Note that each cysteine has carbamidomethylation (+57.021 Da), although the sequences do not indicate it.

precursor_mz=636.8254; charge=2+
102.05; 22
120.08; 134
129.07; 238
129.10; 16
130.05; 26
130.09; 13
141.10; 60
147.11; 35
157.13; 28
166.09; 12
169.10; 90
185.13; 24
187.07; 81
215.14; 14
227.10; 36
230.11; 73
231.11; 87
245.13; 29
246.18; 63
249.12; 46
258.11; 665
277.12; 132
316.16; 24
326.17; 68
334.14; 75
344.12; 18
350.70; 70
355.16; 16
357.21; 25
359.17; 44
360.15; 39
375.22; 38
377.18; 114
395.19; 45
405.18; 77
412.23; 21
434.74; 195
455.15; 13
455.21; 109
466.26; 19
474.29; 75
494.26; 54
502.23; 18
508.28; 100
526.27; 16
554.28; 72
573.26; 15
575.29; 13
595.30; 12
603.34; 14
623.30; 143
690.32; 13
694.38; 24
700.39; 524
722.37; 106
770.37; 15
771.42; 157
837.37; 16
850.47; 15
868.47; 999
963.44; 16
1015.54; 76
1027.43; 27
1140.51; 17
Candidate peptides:
1. AGEFPAPEVEVK (very strong, 99%)
Chemical formula: C58H89N13O19 | Mass error: -2.8 ppm | Explained intensity: 88% | Cleavages seen: 9 of 11 | Neutral mass: 1271.636 Da | Order not shown by the fragments: A1-G2, P7-E8
Matched peaks:
m/z 102.05: imm. E
m/z 120.08: imm. F
m/z 129.07: b2
m/z 129.10: y1-H2O
m/z 130.09: y1-NH3
m/z 141.10: PA-CO internal
m/z 147.11: y1
m/z 169.10: PA internal
m/z 187.07: GE internal
m/z 227.10: PE internal
m/z 230.11: a3
m/z 245.13: FP internal
m/z 246.18: y2
m/z 249.12: EF-CO internal
m/z 258.11: b3
m/z 277.12: EF internal
m/z 316.16: FPA internal
m/z 326.17: PEV internal
m/z 334.14: GEF internal
m/z 350.70: y6++
m/z 357.21: y3-H2O
m/z 375.22: y3
m/z 377.18: a4
m/z 395.19: PAPE internal
m/z 405.18: b4
m/z 434.74: y8++
m/z 455.21: PEVE internal
m/z 474.29: y4
m/z 494.26: PAPEV internal
m/z 502.23: b5
m/z 508.28: y9++
m/z 554.28: PEVEV internal
m/z 573.26: b6
m/z 623.30: PAPEVE internal
m/z 700.39: y6
m/z 771.42: y7
m/z 850.47: y8-H2O
m/z 868.47: y8
m/z 1015.54: y9

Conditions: Recorded for this sample: run type: standard. The fragmentation method was HCD. Source: synthetic peptides.